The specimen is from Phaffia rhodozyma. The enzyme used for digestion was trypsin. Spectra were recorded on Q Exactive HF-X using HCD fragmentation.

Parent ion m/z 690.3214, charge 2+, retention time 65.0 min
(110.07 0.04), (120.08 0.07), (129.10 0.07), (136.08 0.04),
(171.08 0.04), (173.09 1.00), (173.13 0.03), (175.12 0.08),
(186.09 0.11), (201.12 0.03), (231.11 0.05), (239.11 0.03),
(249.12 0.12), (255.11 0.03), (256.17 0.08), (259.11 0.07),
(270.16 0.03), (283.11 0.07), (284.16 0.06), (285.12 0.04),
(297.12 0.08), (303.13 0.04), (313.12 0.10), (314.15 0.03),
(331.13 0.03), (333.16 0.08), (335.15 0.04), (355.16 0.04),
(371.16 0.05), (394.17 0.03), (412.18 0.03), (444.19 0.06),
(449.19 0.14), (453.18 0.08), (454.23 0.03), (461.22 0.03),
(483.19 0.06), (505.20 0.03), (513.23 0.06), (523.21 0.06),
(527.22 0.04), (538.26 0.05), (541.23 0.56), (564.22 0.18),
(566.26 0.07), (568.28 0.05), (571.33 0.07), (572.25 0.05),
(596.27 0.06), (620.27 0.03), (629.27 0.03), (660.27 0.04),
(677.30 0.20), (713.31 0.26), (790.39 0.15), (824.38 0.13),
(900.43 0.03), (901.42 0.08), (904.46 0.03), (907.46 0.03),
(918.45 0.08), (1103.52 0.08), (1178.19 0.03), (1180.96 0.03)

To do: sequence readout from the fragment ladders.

Precursor m/z 690.3214, charge 2+, neutral mass 1378.628 Da.

y ladder, starting at 19.018 for water plus a proton, read from the C-terminus:
y1 175.12: +156.10 = R
y2 335.15: +160.03 = C(+57.02)
y3 449.19: +114.04 = N
y4 564.22: +115.03 = D
y5 677.30: +113.08 = L/I
y6 790.39: +113.09 = L/I
y7 918.45: +128.06 = Q
y9 1103.52: +185.07 = a gap consistent with A + N, or G + Q
Subtracting the last y ion from MH+: 276.12 = a gap consistent with E + F

So far the sequence reads (276.12 Da)(185.07 Da)QLLDNC(+57.02)R, with masses in place of the unread parts. L stands for leucine or isoleucine, which have the same mass.

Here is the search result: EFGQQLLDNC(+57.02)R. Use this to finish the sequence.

276.12 = EF (calculated 276.111)
185.07 = GQ (calculated 185.080)
Peptide mass: 1378.630 Da (calculated).

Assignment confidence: near certain, 99%
Fragment assignments: 175.12 y_1, 335.15 y_2, 449.19 y_3, 564.22 y_4, 677.30 y_5, 790.39 y_6, 918.45 y_7, 1103.52 y_9, 900.43 y_7-H2O, 901.42 y_7-NH3, 259.11 b_2-H2O, 444.19 b_4-H2O, 572.25 b_5-H2O, 249.12 a_2, 314.15 internal-GQQ, 333.16 internal-FGQ, 461.22 internal-FGQQ, 120.08 imm. F